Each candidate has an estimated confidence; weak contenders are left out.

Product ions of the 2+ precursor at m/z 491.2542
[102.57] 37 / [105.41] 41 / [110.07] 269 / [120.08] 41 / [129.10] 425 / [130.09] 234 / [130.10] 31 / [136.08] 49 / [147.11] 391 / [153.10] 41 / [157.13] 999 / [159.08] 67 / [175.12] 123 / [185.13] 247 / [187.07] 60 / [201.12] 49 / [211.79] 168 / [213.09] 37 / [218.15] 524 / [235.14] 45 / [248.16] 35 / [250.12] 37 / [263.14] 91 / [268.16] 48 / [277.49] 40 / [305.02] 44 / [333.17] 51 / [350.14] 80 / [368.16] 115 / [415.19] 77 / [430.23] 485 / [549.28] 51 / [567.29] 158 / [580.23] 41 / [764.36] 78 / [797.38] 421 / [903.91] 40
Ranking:
* ALTEHPDAK | near certain
Modified residues: none; Elemental formula: C42H68N12O15; Error: +1.2 ppm; Share of listed intensity explained: 83%; Bond coverage: 6 of 8; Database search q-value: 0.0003; Organism: Bacillus subtilis; Precursor neutral mass: 980.494 Da; Order not shown by the fragments: A1-L2, T3-E4
Peak assignments: 110.07 H immonium, 129.10 y1-H2O, 130.09 y1-NH3, 147.11 y1, 157.13 a2, 159.08 internal DA-CO, 185.13 b2, 187.07 internal DA, 201.12 y2-NH3, 213.09 internal PD, 218.15 y2, 268.16 b3-H2O, 333.17 y3, 350.14 internal HPD, 368.16 internal TEH, 430.23 y4, 549.28 y5-H2O, 567.29 y5, 764.36 b7, 797.38 y7

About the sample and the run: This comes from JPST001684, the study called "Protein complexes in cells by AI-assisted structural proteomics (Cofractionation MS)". The sample comes from Bacillus subtilis subsp. subtilis str. 168. Experimental condition: strain: 168. Proteins were cut into peptides with trypsin. The mass spectrometer was Q Exactive.